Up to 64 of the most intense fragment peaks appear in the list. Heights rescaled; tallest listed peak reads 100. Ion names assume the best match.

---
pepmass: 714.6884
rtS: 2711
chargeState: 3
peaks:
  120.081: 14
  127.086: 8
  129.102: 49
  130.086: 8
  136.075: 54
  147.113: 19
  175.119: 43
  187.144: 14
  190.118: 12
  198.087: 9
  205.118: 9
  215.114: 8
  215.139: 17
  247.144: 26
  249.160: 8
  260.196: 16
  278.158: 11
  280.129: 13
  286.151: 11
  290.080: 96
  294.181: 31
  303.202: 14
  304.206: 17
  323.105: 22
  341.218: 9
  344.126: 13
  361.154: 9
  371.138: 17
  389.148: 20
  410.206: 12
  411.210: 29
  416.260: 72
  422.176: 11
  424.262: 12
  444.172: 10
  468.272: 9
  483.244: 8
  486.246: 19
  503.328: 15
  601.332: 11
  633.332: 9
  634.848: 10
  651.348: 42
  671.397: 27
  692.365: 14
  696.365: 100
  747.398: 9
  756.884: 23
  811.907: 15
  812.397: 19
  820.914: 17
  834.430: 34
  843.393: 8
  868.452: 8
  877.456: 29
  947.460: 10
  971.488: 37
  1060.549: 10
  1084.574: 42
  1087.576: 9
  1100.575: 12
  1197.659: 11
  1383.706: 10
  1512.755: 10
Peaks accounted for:
- y1 +K, 147.113
- y4 +SLR, 503.328
- y6 +ED, 747.398
- y7 +S, 834.430
- y8 +H, 971.488
- y8++, 486.246
- y9 +L, 1084.574
- y10 +I, 1197.659
- y11++ +A, 634.848
- y12 +D, 1383.706
- y12++, 692.365
- y13 +E, 1512.755
- y13++, 756.884
- y14++ +Q, 820.914
- y15++ +L, 877.456
- b2 +(carb)-N(deam)M, 290.080
- b3 +V, 389.148
- y1-H2O, 129.102
- y1-NH3, 130.086
- y5-NH3, 601.332
- y14-H2O++, 811.907
- y14-NH3++, 812.397
- y15-H2O++, 868.452
- b3-H2O, 371.138
- a3, 361.154
- int VLQ, 341.218
- int QEDA, 444.172
Suggested sequence: (carb)-N(deam)MVLQEDAILHSEDSLRK (secure)
Theoretical neutral mass: 2141.0423 Da; Error: +0.5 ppm; Intensity explained: 43%; Bond coverage: 13 of 17; Species: Homo sapiens

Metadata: The sample was sourced from Homo sapiens. Sample details: clinical group: histologically normal; time: adult; material: natural killer cells; extract: basic reversed-phase peptide fractionation; method: basic reversed-phase fractionation, LTQ Orbitrap Elite; fraction: 25. Digestion protease: trypsin. Precursors were fragmented using HCD.